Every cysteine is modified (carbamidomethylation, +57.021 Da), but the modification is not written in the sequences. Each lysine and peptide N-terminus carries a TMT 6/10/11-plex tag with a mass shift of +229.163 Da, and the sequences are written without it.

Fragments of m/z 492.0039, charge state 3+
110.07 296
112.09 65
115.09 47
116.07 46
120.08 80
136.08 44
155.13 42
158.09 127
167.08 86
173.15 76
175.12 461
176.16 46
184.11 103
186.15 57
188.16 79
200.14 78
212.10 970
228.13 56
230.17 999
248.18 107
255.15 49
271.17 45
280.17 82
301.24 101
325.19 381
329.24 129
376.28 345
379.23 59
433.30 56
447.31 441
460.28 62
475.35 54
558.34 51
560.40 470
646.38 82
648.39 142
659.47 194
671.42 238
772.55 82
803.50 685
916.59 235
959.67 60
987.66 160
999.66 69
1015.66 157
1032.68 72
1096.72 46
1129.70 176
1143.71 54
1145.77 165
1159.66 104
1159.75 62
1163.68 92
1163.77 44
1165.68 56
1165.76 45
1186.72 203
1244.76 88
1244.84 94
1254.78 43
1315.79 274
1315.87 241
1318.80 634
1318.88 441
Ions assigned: y1 +K at 376.28; y2 +V at 475.35; y5 +AKE at 1032.68; y6 +L at 1145.77; b1 +V at 329.24; b5 at 999.66; y5-NH3 at 1015.66; a1 at 301.24; cleaved tag at 230.17
Proposed peptide: VLAKEVK
Match probability: 75%
Alternative assignments: VIEVKAK (prob. 15%)
The fragments do not clearly separate these candidates.

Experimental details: The sample analysed here came from Homo sapiens. Recorded for this sample: strain: iPSC line with NKX2-1 GFP and SFTPC tdTomato reporters; material: iPSC-derived alveolar epithelial type 2 cells; genotype: doxycycline-inducible KRAS G12D in AAVS1; extract: whole proteome; tmt mix: doxycycline vs vehicle. Digest: trypsin. Instrument: Q Exactive HF-X. Peaks come from MaxQuant's processed lists, in which most multiply charged fragments are given as 1+.